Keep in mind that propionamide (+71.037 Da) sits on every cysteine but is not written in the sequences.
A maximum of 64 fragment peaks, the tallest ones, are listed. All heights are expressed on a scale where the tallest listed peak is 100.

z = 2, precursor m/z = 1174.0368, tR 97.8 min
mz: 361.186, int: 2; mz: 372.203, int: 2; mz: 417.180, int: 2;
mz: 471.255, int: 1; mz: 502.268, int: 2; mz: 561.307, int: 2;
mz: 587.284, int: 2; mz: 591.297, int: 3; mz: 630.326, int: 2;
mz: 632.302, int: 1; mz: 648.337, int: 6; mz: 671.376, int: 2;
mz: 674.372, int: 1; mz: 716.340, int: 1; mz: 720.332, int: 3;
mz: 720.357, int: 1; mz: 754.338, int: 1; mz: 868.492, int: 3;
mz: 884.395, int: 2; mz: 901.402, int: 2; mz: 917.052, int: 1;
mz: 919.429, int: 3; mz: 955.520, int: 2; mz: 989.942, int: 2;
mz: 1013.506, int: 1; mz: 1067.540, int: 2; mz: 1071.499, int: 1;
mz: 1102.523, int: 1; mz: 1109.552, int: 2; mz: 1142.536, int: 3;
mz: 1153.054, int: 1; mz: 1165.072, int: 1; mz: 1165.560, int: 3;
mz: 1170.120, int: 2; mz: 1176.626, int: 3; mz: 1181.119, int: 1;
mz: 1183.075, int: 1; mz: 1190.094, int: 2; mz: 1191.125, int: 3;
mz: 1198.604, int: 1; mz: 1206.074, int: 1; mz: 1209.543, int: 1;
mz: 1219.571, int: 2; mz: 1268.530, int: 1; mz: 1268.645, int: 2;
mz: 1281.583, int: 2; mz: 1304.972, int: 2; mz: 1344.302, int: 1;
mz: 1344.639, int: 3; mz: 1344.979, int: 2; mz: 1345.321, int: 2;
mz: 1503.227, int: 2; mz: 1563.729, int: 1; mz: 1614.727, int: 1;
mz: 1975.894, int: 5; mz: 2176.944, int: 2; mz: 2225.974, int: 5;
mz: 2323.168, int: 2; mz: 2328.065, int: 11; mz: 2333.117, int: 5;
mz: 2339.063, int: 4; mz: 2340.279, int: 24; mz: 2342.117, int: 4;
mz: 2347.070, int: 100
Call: VASNPYTWFTM(ox)EALEETWR, 90%
PTMs: oxidation on M11
Chemical formula: C107H151N25O33S
Share of listed intensity explained: 46%
Backbone bonds with an ion: 8 of 18
Stretches of unproven order: V1-A2, S3-N4, P5-Y6, T10-L14, E16-R19
Assigned peaks:
- p, 2347.070
- y15, 1975.894
- y5, 720.332
- b8, 919.429
- y4, 591.297
- y10, 1281.583
- y17, 2176.944
- b6, 632.302
- y12, 1614.727

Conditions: Species: Homo sapiens. Conditions of this sample: material: cerebral cortex; clinical group: chronic traumatic encephalopathy; extract: sarkosyl-insoluble fraction. Proteins were digested with trypsin. Recorded on timsTOF Pro.